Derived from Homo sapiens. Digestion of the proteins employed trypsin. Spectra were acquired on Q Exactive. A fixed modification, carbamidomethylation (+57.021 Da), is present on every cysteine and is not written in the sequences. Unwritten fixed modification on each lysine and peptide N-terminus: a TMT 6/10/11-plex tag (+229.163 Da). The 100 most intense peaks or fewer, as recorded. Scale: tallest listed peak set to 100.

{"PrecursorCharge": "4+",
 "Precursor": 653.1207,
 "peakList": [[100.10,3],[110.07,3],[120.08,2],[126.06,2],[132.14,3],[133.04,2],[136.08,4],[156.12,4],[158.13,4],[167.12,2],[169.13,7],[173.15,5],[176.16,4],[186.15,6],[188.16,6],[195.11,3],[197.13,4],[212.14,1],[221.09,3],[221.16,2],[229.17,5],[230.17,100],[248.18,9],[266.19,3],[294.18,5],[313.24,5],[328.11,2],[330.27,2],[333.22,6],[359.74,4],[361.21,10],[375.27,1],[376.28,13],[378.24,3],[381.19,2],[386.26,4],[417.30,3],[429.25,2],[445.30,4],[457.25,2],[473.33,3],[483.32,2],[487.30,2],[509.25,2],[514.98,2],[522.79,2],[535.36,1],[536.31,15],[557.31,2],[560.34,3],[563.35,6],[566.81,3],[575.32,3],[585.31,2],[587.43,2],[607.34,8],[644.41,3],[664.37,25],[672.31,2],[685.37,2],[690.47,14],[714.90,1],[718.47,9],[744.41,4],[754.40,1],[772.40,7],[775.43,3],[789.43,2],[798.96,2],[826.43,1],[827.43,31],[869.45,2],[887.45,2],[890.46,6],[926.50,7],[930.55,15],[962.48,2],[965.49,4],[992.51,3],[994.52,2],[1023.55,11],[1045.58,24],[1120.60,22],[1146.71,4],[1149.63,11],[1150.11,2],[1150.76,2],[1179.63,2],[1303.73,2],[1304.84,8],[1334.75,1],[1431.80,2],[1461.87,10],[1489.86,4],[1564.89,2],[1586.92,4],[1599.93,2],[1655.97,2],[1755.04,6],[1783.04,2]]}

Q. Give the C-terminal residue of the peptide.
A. Lysine, written K.

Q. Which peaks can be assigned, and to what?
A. y1 (376.28), y2 (536.31), y3 (607.34), y4 (664.37), y5 (827.43), y6 (926.50), y7 (1023.55), y8 (1120.60), y10 (1564.89), b1 (361.21), b2 (718.47), b2++ (359.74), b4 (930.55), b5 (1045.58), b6++ (566.81), b7 (1489.86), b8 (1586.92), b10 (1783.04), a1 (333.22), a2 (690.47), a7 (1461.87), a10 (1755.04), internal-PPV (294.18), internal-PDD (328.11), internal-PPVY (457.25), internal-PPVYGA (585.31), internal-KPDD (685.37), internal-PDDSK (772.40), internal-PDDSKP (869.45), imm C(cam) (133.04), imm Y (136.08), intact tag (230.17)

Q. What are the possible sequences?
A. MKPDDSKPPVYGACK 0.99

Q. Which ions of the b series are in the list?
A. b1, b2, b4, b5, b6, b7, b8 and b10.

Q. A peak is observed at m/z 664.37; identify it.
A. The signal at m/z 664.37 is annotated y4: the last 4 residues (GACK), charge 1+.

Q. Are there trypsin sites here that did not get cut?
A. None present.